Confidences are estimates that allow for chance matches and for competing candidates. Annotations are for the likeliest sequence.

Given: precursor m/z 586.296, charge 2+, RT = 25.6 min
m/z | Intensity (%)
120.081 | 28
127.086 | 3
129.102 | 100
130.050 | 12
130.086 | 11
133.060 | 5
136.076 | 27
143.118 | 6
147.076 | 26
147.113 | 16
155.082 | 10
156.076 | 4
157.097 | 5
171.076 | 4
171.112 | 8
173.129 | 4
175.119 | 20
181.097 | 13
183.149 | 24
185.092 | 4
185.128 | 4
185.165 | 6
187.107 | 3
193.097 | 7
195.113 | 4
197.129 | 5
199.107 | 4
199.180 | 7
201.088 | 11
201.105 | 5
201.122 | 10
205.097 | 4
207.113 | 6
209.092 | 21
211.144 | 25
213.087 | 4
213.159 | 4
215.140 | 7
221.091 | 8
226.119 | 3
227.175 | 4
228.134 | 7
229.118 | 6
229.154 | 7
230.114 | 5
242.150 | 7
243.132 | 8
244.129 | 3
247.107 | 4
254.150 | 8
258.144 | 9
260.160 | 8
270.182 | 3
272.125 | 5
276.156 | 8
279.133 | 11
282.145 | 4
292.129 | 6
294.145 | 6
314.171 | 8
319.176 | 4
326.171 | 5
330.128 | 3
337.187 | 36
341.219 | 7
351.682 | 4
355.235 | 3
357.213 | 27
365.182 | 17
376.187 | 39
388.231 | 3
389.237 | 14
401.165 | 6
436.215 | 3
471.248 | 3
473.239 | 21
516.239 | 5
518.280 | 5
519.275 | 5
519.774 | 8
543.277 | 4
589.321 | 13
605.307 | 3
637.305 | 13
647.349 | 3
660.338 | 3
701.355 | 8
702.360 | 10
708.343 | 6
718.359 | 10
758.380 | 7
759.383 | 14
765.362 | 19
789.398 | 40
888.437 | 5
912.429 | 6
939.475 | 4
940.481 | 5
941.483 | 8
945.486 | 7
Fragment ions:
* 147.113 = y1
* 276.156 = y2
* 389.237 = y3
* 518.280 = y4
* 589.321 = y5
* 718.359 = y6
* 789.398 = y7
* 945.486 = y9
* 129.102 = y1-H2O
* 130.086 = y1-NH3
* 258.144 = y2-H2O
* 209.092 = b2-H2O
* 365.182 = b4-H2O
* 436.215 = b5-H2O
* 199.107 = a2
Potential peptides:
* EPGVAEAELEK (prob. 99%)
Formula: C50H82N12O20; Calculated monoisotopic mass: 1170.5768 Da; Backbone bonds with an ion: 8 of 10; Protein match: Bifunctional epoxide hydrolase 2 (Ephx2, P34914); Organism: Mus musculus

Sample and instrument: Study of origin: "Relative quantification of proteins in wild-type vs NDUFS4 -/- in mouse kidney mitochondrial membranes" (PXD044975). The material is from Mus musculus. The study examines how loss of complex I subunit NDUFS4, in a mouse model of Leigh syndrome, affects complex I structure, assembly and function. This dataset gives label-free relative quantification of proteins in kidney mitochondrial membranes from wild-type and ndufs4 knockout littermates, with repeated injections of one sample per genotype. Experimental condition: material: kidney mitochondrial membranes; genotype: Ndufs4 knockout (-/-); health: Leigh syndrome model; time: age 4-5 weeks. Proteins were proteolysed with trypsin. Peptides were fragmented with HCD and the spectra were recorded on Q Exactive HF.